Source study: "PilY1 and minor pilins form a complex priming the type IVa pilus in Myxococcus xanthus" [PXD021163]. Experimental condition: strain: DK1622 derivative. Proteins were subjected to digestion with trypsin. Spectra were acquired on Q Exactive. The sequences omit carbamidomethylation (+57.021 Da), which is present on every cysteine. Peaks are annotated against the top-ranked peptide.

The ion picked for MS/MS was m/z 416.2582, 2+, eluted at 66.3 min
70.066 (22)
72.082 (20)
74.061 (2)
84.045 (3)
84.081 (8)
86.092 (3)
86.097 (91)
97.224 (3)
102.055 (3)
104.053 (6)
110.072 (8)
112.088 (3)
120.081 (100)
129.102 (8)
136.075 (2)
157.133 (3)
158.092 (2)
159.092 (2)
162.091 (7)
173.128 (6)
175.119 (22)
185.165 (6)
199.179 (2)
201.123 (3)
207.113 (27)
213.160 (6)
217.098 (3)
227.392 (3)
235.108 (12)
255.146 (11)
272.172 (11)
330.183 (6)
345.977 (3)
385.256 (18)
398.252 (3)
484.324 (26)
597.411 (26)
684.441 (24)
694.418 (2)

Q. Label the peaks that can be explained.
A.
  70.07 Imm-P
  72.08 Imm-V
  86.10 Imm-L/I
  112.09 Imm-R-NH3
  120.08 Imm-F
  158.09 y1-NH3
  173.13 internal-SL-CO
  175.12 y1
  185.17 internal-LV-CO
  201.12 internal-SL
  207.11 a2
  213.16 internal-LV
  217.10 b2-H2O
  235.11 b2
  255.15 y2-NH3
  272.17 y2
  330.18 b3-H2O
  385.26 y3
  484.32 y4
  597.41 y5
  684.44 y6

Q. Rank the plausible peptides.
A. FSLVLPR
How sure: 0.99
Other possibilities: n/a

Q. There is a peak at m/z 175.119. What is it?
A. That peak, m/z 175.119, is y1: the last residue (R), charge 1+.

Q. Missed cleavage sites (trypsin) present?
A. No site was missed.

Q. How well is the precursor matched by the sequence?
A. The computed m/z is 416.2580; the error is therefore +0.5 ppm.